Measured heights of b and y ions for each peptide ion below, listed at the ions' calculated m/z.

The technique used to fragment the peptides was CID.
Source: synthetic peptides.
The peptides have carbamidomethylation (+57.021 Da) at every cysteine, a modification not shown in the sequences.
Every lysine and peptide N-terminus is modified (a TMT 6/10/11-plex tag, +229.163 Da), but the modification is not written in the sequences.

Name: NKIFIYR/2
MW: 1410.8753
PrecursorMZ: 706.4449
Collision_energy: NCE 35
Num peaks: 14
338.182 9 y2
344.213 9 b1
451.266 8 y3
481.315 61 b4^2
534.842 11 y6^2
537.857 100 b5^2
598.335 22 y4
619.389 81 b6^2
711.419 4 y5
814.555 24 b3
961.624 34 b4
1068.677 12 y6
1074.708 36 b5
1237.771 61 b6

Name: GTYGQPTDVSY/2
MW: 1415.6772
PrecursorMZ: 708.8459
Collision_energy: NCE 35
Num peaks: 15
269.113 32 y2
368.182 6 y3
388.239 1 b2
483.209 4 y4
551.303 9 b3
584.256 1 y5
608.324 7 b4
681.309 69 y6
736.383 100 b5
809.368 1 y7
866.389 7 y8
934.483 9 b7
1049.510 25 b8
1148.578 88 b9
1235.611 3 b10

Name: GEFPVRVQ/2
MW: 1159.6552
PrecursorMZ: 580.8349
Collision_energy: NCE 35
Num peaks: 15
246.145 5 y2
287.192 6 b1
402.246 4 y3
416.234 50 b2
437.743 4 y7^2
458.266 100 b6^2
501.314 7 y4
507.800 54 b7^2
563.303 64 b3
598.367 20 y5
660.355 4 b4
745.436 47 y6
759.424 23 b5
874.478 8 y7
915.525 3 b6

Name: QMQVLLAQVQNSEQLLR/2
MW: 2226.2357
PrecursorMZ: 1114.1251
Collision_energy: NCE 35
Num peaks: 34
358.229 19 b1
401.287 2 y3
489.269 18 b2
494.265 1 y8^2
529.346 17 y4
543.799 3 y9^2
617.328 66 b3
643.347 24 y11^2
658.388 8 y5
716.396 58 b4
745.420 14 y6
756.431 3 y13^2
829.480 100 b5
859.463 24 y7
935.514 2 y16^2
942.564 89 b6
987.522 40 y8
1013.602 69 b7
1086.590 89 y9
1141.660 35 b8
1214.649 55 y10
1240.729 32 b9
1285.686 99 y11
1368.787 24 b10
1398.770 66 y12
1482.830 8 b11
1511.854 67 y13
1569.862 8 b12
1610.922 31 y14
1698.905 15 b13
1738.981 14 y15
1826.963 5 b14
1870.021 18 y16
1940.047 5 b15

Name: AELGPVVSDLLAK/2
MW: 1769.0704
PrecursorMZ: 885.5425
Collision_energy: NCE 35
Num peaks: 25
301.207 17 b1
376.276 29 y1
430.250 78 b2
447.313 35 y2
543.334 55 b3
560.397 20 y3
600.355 56 b4
673.481 100 y4
697.408 7 b5
735.442 2 y12^2
788.508 16 y5
796.477 48 b6
875.540 28 y6
895.545 23 b7
974.608 32 y7
982.577 11 b8
1073.677 5 y8
1097.604 85 b9
1170.729 63 y9
1210.688 22 b10
1227.751 82 y10
1323.772 25 b11
1340.835 34 y11
1394.809 20 b12
1469.878 12 y12